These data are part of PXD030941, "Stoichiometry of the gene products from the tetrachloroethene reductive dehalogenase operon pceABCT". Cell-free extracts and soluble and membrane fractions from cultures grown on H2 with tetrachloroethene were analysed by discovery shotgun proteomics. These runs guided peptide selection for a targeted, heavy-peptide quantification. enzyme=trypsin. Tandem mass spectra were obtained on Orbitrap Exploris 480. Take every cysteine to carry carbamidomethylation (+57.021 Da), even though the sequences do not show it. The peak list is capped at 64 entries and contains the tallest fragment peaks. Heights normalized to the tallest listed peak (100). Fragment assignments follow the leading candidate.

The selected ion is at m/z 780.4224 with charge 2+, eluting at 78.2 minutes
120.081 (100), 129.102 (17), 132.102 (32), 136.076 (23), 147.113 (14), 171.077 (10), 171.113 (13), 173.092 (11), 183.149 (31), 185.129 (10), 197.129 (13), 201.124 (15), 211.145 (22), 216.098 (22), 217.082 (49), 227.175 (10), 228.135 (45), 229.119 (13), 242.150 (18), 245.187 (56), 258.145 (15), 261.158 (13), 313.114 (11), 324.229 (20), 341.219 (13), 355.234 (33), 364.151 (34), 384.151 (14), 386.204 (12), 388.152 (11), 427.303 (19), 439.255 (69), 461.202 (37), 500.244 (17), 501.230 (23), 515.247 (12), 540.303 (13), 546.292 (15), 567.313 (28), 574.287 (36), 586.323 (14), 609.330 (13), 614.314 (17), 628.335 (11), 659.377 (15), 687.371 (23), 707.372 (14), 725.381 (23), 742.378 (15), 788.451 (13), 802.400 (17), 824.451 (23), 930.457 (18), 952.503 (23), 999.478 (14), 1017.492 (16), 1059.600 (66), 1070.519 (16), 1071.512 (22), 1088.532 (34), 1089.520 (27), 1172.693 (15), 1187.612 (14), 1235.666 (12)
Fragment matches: y1 at 132.10 | y2 at 245.19 | b2 at 217.08 | b3 at 364.15 | b4 at 461.20 | b5 at 574.29 | b6 at 687.37 | b7 at 802.40 | b8 at 930.46 | b9 at 1017.49 | b10 at 1088.53 | y2-H2O at 227.18 | y3-H2O at 355.23 | b9-H2O at 999.48 | b10-H2O at 1070.52 | a5 at 546.29 | a6 at 659.38 | internal-SAV at 258.15 | internal-PIL at 324.23 | internal-VQL at 341.22 | internal-QSAV at 386.20 | internal-PILD at 439.26 | internal-PILDQ at 567.31 | F immonium at 120.08
Sequences that fit: {"TDFPILDQSAVQLL": "almost certain, 99%"}
Modified residues: none
Monoisotopic mass: 1558.8243 Da
Explained intensity: 49%
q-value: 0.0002
Cleavage: one end was not made by the enzyme